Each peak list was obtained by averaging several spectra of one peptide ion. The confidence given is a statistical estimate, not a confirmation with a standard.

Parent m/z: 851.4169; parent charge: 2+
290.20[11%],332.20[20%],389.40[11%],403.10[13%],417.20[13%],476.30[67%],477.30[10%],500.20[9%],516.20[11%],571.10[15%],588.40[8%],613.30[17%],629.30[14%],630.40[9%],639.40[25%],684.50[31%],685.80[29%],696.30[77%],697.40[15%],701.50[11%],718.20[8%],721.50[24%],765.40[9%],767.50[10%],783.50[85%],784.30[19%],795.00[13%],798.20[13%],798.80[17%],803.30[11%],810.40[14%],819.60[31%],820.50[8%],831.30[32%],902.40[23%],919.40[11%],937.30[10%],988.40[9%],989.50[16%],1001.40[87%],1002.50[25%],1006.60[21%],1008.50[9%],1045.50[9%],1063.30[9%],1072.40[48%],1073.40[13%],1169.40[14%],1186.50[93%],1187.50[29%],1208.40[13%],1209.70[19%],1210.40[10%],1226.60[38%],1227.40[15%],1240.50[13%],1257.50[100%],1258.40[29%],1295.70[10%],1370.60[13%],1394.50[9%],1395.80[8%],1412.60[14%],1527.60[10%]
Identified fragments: 290.20 y2 | 332.20 b3 | 389.40 y3 | 417.20 a4 | 476.30 y4 | 477.30 y4 isotope | 516.20 b5 | 613.30 b6-NH3 | 629.30 y12^2 | 639.40 y5 | 684.50 b7-NH3 | 685.80 y13^2 | 696.30 y6 | 697.40 y6 isotope | 701.50 b7 | 721.50 y14^2 | 765.40 y7-H2O | 783.50 y7 | 795.00 y15^2 | 902.40 b9-NH3 | 919.40 b9 | 988.40 b10-H2O | 989.50 b10-NH3 | 1001.40 y9 | 1002.50 y9 isotope | 1006.60 b10 | 1045.50 b11-H2O | 1072.40 y10 | 1073.40 y10 isotope | 1169.40 y11-NH3 | 1186.50 y11 | 1187.50 y11 isotope | 1209.70 b12-NH3 | 1226.60 b12 | 1227.40 b12 isotope | 1240.50 y12-NH3 | 1257.50 y12 | 1258.40 y12 isotope | 1295.70 b13-H2O | 1370.60 y13 | 1395.80 b14-NH3 | 1412.60 b14 | 1527.60 b15
Possible identities:
1. LFAIANAM[Oxidation]ASGYSVDR (confidence 99%)
Calculated monoisotopic mass: 1700.8192 Da
Share of listed intensity explained: 81%
Backbone bonds with an ion: 14 of 15
Residues the ladder does not order: M8-A9

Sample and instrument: The analysed material came from Schizosaccharomyces pombe. Fragmentation: CID. Low-resolution MS/MS; allow 0.5 m/z on fragment masses.